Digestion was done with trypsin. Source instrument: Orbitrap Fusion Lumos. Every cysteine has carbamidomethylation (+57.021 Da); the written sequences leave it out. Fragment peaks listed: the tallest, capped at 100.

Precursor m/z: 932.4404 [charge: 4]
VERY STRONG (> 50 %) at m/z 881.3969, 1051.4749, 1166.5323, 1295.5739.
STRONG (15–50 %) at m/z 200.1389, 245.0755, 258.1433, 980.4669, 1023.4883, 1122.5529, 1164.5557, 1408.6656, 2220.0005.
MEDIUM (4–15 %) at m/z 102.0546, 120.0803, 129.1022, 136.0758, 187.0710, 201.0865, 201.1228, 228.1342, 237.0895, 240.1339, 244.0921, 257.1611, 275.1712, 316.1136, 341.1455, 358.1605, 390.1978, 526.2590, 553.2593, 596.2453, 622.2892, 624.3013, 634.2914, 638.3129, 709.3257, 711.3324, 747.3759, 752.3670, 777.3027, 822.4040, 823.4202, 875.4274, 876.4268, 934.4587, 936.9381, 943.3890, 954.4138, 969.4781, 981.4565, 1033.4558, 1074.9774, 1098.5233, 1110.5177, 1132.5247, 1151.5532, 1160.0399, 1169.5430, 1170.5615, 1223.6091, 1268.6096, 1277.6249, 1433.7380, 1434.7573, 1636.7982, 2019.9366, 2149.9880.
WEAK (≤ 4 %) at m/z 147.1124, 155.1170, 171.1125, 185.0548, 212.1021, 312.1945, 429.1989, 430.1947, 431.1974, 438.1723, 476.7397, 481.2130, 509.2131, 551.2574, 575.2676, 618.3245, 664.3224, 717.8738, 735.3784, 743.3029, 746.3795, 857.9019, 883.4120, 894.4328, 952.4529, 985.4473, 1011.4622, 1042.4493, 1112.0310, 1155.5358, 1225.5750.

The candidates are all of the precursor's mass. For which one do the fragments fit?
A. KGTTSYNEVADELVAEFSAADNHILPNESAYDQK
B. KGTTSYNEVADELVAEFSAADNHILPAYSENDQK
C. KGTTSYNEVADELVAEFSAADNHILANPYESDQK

(A)
How many b and y ions does each candidate match? 27 for A, 24 for B and 23 for C.

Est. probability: 99%
Identified fragments:
- immonium E, 102.0546
- immonium F, 120.0803
- y1-H2O, 129.1022
- immonium Y, 136.0758
- y1, 147.1124
- int. VA, 171.1125
- int. AD, 187.0710
- int. AE, 201.0865
- int. PN, 212.1021
- int. NE, 244.0921
- int. DE, 245.0755
- y2-H2O, 257.1611
- y2-NH3, 258.1433
- y2, 275.1712
- int. ADE, 316.1136
- int. PNE, 341.1455
- int. DEL, 358.1605
- y3, 390.1978
- int. ADEL, 429.1989
- int. ADNH, 438.1723
- b10++, 526.2590
- y4, 553.2593
- b11-NH3++, 575.2676
- y5, 624.3013
- b6, 638.3129
- y6, 711.3324
- b7, 752.3670
- y15++, 857.9019
- b8, 881.3969
- y17++, 936.9381
- y8, 954.4138
- b9, 980.4669
- y9-H2O, 1033.4558
- y9, 1051.4749
- y19++, 1074.9774
- y20++, 1110.5177
- b32+++, 1151.5532
- y21++, 1160.0399
- y10, 1164.5557
- b11, 1166.5323
- b23++, 1225.5750
- y11, 1277.6249
- b12, 1295.5739
- b13, 1408.6656
- y18, 2019.9366
- y20, 2220.0005